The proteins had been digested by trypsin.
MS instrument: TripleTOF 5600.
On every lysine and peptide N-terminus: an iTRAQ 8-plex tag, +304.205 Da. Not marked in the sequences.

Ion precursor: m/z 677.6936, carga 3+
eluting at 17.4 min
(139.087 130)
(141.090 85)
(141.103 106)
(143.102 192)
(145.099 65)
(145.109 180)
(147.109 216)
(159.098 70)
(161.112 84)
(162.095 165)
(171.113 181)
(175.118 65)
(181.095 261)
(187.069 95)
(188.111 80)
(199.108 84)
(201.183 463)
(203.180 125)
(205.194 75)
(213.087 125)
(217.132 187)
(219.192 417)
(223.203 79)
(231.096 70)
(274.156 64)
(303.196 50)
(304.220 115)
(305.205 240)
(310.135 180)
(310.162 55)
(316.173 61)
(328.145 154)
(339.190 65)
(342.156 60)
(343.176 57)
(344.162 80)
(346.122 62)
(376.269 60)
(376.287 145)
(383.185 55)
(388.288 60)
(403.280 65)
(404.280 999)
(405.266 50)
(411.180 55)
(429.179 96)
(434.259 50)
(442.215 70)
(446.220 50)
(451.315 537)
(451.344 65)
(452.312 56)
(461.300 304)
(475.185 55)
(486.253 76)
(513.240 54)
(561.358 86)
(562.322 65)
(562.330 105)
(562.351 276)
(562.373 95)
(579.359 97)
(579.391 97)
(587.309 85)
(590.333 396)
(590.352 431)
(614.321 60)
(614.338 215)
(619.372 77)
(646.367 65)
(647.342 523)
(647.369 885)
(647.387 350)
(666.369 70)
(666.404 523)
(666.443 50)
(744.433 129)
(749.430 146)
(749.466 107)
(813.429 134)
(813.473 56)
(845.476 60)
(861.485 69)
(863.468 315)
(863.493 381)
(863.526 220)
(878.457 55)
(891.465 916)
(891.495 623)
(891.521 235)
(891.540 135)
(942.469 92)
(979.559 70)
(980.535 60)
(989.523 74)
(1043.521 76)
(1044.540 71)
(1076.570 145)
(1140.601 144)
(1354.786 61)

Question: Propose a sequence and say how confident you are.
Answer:
1. VGEGPFPTEM(ox)SQK [0.99]

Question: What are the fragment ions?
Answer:
ion	m/z
int(PTE-18)	310.135
int(PTE)	328.145
a1	376.287
b1	404.280
y1	451.315
y1 M+1	452.312
b2	461.300
int(PTEM(ox))	475.185
y2-18	561.358
a3	562.351
y2	579.391
b3	590.352
a4	619.372
b4	647.369
y3	666.404
b5	744.433
y4	813.429
a6	863.493
b6	891.495
y5	942.469
y6	1043.521
y6 M+1	1044.540
y7	1140.601

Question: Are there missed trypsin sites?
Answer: None were missed.

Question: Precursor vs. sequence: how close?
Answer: The theoretical value, m/z 677.6941, yields a relative error of -0.7 ppm.